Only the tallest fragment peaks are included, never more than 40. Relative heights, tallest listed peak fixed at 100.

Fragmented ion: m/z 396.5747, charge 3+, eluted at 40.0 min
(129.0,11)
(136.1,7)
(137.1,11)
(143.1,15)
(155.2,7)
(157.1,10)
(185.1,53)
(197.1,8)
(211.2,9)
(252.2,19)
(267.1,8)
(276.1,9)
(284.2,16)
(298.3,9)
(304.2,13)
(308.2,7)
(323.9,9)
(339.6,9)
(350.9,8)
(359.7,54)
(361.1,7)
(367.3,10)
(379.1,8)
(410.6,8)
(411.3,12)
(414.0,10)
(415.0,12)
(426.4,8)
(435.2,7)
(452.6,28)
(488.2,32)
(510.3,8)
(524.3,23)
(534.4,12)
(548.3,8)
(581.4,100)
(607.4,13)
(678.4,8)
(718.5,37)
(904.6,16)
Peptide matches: {"LVAGEHGLIIR[Label:13C(6)15N(4)]": "99%"}
Modified residues: a heavy SILAC label on R11 | Chemical formula: C47[13C]6H92N12[15N]4O14 | Monoisotopic mass: 1186.7062 Da | Error: -3.3 ppm | Intensity explained: 63% | Backbone bonds with an ion: 8 of 10 | Protein match: Nardilysin (NRDC, O43847) | Precursor neutral mass: 1186.702 Da | Order not fixed by the main ion series: L1-V2, G4-E5
Peak identities: 185.1 (y1), 284.2 (b3), 298.3 (y2), 304.2 (b6^2), 323.9 (b7-H2O^2), 359.7 (y6^2), 411.3 (y3), 452.6 (y8^2), 488.2 (y9^2), 524.3 (y4), 581.4 (y5), 607.4 (b6), 718.5 (y6), 904.6 (y8)

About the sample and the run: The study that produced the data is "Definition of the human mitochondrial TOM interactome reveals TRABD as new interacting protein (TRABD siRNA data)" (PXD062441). This one is from Homo sapiens. The sample: strain: HEK293 Flp-In T-REx; material: whole cell lysate; medium: SILAC DMEM high glucose with 10% dialyzed FBS; time: 72 h after siRNA transfection; silac mix: TRABD siRNA versus non-targeting siRNA. Proteolysis: trypsin. Tandem mass spectra were obtained on Orbitrap Ascend by means of HCD fragmentation. The fragment scans are low resolution (about ±0.5 m/z).